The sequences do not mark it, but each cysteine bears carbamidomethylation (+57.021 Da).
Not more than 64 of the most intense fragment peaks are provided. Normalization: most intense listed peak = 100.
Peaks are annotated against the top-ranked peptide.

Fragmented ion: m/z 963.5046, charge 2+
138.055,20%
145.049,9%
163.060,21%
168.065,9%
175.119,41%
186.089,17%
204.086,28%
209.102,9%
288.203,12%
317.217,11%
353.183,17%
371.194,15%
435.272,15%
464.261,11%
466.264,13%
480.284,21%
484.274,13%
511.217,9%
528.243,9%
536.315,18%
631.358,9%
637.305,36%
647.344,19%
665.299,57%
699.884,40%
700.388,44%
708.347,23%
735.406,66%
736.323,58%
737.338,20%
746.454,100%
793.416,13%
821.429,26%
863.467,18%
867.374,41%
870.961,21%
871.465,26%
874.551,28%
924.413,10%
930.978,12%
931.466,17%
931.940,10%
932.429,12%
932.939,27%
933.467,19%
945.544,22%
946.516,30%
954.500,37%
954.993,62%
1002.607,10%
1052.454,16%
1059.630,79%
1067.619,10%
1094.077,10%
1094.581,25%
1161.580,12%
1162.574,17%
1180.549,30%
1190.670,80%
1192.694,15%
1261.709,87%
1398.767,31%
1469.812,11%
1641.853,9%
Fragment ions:
y1	175.119
b2	186.089
int AH	209.102
y2	288.203
y3	435.272
b6-NH3	511.217
b6	528.243
y4	536.315
y11++	631.358
a7	637.305
b7	665.299
y12++	699.884
y12++ iso1	700.388
y13++	735.406
y6	746.454
y15++	821.429
b9	867.374
y16++	870.961
y16++ iso1	871.465
y7	874.551
precursor-H2O++	954.500
precursor-NH3++	954.993
y8	1002.607
b11	1052.454
y9	1059.630
b12	1180.549
y10	1190.670
y11	1261.709
y12	1398.767
y13	1469.812
y15	1641.853
Assignment: ANVGDAHAMGQKPITFLR (very high)
PTMs: none
Elemental formula: C84H136N26O24S
Backbone bonds with an ion: 14 of 17
Source protein: alanine transaminase (A0A7M7GC84)
Species: Nasonia vitripennis
Measured neutral mass: 1924.995 Da
Residues whose order the peaks leave open: A1-N2, G4-D5, P13-I14

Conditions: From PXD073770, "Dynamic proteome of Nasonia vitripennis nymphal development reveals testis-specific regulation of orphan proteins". The analysed material came from Nasonia vitripennis. Digestion: trypsin. The experiment used Q Exactive HF as its mass spectrometer.